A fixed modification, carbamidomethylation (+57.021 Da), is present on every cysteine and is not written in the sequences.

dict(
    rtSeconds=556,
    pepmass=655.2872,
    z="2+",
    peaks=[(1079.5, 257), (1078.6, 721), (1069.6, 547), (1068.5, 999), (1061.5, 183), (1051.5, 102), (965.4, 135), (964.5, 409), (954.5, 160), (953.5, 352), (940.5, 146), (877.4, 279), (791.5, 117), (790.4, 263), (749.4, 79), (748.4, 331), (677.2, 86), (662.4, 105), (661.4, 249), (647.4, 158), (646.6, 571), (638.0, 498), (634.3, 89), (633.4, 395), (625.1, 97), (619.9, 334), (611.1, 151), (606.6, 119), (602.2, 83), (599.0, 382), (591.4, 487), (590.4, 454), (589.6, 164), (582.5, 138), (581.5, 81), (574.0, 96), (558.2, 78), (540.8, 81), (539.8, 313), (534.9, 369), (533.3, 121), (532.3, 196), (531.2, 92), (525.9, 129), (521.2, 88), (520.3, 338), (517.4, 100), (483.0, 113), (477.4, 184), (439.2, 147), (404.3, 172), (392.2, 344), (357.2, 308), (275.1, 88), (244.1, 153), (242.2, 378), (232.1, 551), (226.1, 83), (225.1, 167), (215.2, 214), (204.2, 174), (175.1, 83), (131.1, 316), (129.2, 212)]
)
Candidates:
1. ACNSEDIKCGR (99%)
PTMs: only the fixed ones
Calculated monoisotopic mass: 1308.5551 Da
Intensity explained: 43%
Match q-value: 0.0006
From protein: Uncharacterized protein (A0A8D0I983)
Neutral mass: 1308.560 Da
Residues the ladder does not order: C9-G10
Marked peaks:
175.1: y(1)+
204.2: a(2)+
215.2: y(2)-NH3+
232.1: y(2)+ or b(2)+
392.2: y(3)+
439.2: y(7)++
483.0: y(8)++
520.3: y(4)+
521.2: y(4)+ isotope
539.8: y(9)++ or b(9)++
619.9: y(10)++
633.4: y(5)+
634.3: y(5)+ isotope
646.6: parent-H2O++
677.2: b(6)+
748.4: y(6)+
749.4: y(6)+ isotope
790.4: b(7)+
791.5: b(7)+ isotope
877.4: y(7)+
964.5: y(8)+
965.4: y(8)+ isotope
1061.5: y(9)-NH3+ or b(9)-NH3+
1078.6: y(9)+
1079.5: y(9)+ isotope

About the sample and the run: The biological source of the sample is Sus scrofa domesticus. Sample conditions: strain: Duroc; material: seminal plasma extracellular vesicles; method: nano-LC C18, Orbitrap Fusion Lumos, positive mode, data-dependent acquisition. Digestion enzyme: trypsin. Fragmented using HCD. Fragment masses are of low resolution, good to about 0.5 m/z.